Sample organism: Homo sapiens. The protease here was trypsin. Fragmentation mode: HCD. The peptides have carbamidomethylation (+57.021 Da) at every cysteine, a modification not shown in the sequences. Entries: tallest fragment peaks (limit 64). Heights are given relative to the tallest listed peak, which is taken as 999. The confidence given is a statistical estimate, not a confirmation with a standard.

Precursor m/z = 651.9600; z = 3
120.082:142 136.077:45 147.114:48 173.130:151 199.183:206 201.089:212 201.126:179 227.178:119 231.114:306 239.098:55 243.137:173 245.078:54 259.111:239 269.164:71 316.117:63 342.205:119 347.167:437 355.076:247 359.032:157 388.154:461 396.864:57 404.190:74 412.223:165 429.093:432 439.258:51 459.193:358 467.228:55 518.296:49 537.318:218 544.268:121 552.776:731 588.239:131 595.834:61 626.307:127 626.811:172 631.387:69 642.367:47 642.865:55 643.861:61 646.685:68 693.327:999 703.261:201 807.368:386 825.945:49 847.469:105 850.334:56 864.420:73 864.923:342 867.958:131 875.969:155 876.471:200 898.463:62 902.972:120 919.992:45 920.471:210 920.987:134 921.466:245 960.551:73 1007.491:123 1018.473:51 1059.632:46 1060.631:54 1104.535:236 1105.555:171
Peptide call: (-17.03)-QFEAEDFPSLNPEYER [99%]
Formula: C88H120N20O31
Calculated monoisotopic mass: 1952.8428 Da
Precursor mass error: +7.8 ppm
Explained intensity: 57%
Bonds covered: 10 of 15
From protein: Vasculin (GPBP1, Q86WP2)
Position in protein: 131-146
Species: Homo sapiens
Neutral mass: 1952.858 Da
Order not shown by the fragments: Q1-F2, S9-L10, P12-E13, Y14-R16
Peak identities: y_3 467.228, y_5 693.327, y_5^2 347.167, y_6 807.368, y_6^2 404.190, y_8 1007.491, y_9 1104.535, y_9^2 552.776, y_10^2 626.307, b_2 259.111, b_3 388.154, b_4 459.193, b_5 588.239, b_6 703.261, b_7 850.334, y_9-NH3^2 544.268, a_2 231.114, int. SL-CO 173.130, int. EA 201.089, int. SL 201.126, int. ED 245.078, int. AED 316.117, int. PSLN 412.223, immonium F 120.082, immonium Y 136.077, y_10^2 13C 626.811